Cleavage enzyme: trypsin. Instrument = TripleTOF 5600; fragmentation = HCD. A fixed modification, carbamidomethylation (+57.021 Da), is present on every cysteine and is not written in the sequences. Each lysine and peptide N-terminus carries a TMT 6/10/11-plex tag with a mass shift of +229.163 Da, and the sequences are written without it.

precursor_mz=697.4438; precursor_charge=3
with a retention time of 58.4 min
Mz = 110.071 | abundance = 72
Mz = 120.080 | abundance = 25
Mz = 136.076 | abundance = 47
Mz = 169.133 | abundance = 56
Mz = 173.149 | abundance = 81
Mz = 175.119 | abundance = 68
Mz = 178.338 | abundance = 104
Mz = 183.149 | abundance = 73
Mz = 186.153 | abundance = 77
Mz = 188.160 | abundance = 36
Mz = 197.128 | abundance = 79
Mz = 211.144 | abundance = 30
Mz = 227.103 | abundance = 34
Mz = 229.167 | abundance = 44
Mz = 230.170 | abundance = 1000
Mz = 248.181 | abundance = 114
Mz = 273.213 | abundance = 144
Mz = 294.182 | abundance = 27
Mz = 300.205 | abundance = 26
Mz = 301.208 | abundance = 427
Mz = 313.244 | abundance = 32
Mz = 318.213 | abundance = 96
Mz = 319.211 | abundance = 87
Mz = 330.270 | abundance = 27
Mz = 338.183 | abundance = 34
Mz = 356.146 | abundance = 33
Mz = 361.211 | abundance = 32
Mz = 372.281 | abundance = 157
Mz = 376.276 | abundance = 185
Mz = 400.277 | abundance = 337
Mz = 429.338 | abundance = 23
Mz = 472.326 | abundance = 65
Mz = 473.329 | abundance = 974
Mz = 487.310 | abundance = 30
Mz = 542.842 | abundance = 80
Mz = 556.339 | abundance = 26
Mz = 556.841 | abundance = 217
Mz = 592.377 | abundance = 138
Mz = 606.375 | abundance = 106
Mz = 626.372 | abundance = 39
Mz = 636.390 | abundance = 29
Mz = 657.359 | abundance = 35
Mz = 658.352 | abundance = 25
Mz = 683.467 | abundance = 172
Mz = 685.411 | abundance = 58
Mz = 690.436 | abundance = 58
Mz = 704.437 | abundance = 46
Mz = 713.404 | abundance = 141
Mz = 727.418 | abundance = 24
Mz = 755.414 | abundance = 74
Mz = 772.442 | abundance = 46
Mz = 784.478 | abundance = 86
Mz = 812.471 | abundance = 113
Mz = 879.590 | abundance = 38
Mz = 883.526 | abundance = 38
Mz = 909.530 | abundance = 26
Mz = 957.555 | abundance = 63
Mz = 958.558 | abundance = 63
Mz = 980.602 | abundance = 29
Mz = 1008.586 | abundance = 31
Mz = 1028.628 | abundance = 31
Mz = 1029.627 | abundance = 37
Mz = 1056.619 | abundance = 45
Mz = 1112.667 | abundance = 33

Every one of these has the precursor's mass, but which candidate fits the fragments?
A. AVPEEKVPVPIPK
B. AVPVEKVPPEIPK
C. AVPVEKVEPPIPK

A, i.e. AVPEEKVPVPIPK. Matched b and y fragment ions: 12 for A, 4 for B and 6 for C.

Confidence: 99%
Ion assignments:
376.276,y1
473.329,y2
683.467,y4
879.590,y6
301.208,b1
400.277,b2
626.372,b4
755.414,b5
1112.667,b6
556.841,b6²⁺
606.375,b7²⁺
704.437,b9²⁺
273.213,a1
372.281,a2
727.418,a5
169.133,int VP-CO
183.149,int PI-CO
197.128,int VP
211.144,int PI
227.103,int PE
294.182,int PVP
356.146,int PEE
487.310,int EK
713.404,int PEEK
812.471,int PEEKV
909.530,int PEEKVP
230.170,tag ion